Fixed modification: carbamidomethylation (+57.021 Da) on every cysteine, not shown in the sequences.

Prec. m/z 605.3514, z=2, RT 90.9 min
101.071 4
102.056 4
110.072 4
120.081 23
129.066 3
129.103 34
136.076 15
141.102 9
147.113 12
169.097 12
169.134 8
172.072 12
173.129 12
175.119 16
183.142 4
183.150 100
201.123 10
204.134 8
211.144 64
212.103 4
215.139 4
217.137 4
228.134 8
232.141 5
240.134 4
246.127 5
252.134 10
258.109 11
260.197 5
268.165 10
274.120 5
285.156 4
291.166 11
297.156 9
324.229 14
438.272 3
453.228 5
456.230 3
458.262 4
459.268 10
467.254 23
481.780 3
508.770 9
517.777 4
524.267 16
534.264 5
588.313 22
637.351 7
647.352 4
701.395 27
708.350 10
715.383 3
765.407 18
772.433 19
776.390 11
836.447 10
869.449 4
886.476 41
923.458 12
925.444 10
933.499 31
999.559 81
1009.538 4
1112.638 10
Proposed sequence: PILNALEVQGR 99%
Formula: C53H92N16O16; Monoisotopic mass: 1208.6877 Da; Precursor error: +0.4 ppm; Matched intensity: 50%; Cleavages seen: 9 of 10; Order taken from the database: V8-Q9
Peak labels:
imm(Q)	101.071
imm(E)	102.056
y1	175.119
a2	183.150
b2	211.144
int(LN)	228.134
y2	232.141
int(VQG)	285.156
b3	324.229
b4	438.272
y4	459.268
y5	588.313
y6	701.395
y7	772.433
y8-NH3	869.449
y8	886.476
y9	999.559
y10	1112.638

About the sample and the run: Sample organism: Homo sapiens. The sample: strain: K562; material: nuclear fraction; extract: total protein; method: nanoLC-MS/MS Q Exactive Plus, data-dependent. The spectra were recorded with HCD fragmentation.